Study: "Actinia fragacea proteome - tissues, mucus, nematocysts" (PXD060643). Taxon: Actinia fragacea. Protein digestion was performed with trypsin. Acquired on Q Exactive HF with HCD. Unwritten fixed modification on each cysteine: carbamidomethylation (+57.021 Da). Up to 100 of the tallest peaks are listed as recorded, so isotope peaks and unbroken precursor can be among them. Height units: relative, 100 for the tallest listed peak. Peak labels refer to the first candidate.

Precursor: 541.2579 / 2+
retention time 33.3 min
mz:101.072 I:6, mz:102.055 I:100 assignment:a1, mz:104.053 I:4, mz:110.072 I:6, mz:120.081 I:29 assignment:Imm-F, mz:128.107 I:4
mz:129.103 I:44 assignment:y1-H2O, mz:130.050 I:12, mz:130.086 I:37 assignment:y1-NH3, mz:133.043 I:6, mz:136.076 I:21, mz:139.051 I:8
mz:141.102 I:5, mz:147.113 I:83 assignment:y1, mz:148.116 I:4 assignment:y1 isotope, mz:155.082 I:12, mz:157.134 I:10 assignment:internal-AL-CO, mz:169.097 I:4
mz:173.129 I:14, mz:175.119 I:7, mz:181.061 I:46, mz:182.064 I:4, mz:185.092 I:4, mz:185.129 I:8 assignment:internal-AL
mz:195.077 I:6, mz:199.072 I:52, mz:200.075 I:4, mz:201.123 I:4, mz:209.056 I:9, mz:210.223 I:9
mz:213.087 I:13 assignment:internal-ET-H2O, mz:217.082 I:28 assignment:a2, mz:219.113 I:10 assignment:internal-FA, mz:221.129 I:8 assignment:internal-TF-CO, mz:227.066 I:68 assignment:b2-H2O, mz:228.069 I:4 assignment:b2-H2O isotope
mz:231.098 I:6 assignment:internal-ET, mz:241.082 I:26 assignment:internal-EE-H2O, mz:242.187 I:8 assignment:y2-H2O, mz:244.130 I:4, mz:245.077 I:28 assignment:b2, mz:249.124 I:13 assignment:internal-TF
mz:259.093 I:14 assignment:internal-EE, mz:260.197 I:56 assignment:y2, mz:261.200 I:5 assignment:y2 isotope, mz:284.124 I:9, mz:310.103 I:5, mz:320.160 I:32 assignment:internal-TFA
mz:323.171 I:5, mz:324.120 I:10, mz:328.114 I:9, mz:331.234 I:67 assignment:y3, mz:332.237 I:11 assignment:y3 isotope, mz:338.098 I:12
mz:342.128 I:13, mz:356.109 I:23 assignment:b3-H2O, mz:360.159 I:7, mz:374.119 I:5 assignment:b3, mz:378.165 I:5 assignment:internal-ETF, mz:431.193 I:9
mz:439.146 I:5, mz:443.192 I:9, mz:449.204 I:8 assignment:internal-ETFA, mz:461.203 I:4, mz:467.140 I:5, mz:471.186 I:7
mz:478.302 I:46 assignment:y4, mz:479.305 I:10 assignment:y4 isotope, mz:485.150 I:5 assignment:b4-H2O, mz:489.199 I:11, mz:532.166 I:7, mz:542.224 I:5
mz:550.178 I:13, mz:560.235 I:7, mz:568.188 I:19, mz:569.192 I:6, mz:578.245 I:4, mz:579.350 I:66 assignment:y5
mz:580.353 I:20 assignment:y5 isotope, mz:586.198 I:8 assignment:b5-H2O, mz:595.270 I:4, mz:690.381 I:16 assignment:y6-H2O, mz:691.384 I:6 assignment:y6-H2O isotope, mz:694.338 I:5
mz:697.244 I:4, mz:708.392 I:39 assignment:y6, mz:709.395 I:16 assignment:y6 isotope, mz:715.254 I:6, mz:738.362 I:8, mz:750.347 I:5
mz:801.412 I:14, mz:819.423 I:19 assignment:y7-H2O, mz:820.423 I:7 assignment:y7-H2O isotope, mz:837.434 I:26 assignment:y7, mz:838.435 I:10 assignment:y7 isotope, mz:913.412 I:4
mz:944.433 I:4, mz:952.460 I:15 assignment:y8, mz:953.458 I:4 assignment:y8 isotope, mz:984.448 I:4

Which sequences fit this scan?
EDEETFALK
How sure: secure, 99%

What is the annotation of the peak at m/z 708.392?
The peak at m/z 708.392 is assigned to y6, which represents the last 6 residues (ETFALK), charge 1+.

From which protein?
50 kDa hatching enzyme-like (LOC116289243, A0A6P8HHB5, Actinia tenebrosa), residues 19 to 27.